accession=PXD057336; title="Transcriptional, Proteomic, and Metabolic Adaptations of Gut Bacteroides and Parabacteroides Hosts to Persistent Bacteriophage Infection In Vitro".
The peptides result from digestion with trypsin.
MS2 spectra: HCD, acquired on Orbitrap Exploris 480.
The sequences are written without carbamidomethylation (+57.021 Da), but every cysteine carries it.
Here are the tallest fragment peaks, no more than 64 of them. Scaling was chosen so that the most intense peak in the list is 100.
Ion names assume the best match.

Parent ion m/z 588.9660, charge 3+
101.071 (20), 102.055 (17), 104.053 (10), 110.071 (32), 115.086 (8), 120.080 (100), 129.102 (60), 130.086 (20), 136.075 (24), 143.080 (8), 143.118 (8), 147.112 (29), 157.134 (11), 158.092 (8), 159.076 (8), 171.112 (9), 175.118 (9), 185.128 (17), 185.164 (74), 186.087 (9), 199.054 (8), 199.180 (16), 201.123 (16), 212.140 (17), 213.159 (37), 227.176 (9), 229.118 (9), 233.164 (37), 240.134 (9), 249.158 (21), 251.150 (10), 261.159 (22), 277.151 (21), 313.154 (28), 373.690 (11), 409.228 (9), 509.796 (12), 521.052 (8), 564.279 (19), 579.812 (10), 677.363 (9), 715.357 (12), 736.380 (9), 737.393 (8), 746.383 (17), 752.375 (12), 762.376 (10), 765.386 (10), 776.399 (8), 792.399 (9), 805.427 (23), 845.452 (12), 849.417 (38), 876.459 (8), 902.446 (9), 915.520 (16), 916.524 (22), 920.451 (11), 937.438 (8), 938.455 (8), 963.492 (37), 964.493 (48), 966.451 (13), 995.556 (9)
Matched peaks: y1 +K at 147.112, y5 at 564.279, y6 +I at 677.363, y7 +D at 792.399, y8 +G at 849.417, y9 +A at 920.451, b6 at 746.383, b6++ at 373.690, b7 +V at 845.452, y1-H2O at 129.102, y1-NH3 at 130.086, y9-H2O at 902.446, Imm-E at 102.055, Imm-M at 104.053
Candidates, best first:
* IKVEEM[Oxidation]VAGDIGCTVK | 90%
Mods: oxidation on M6 | Chemical formula: C74H129N19O26S2 | Bonds covered: 7 of 15 | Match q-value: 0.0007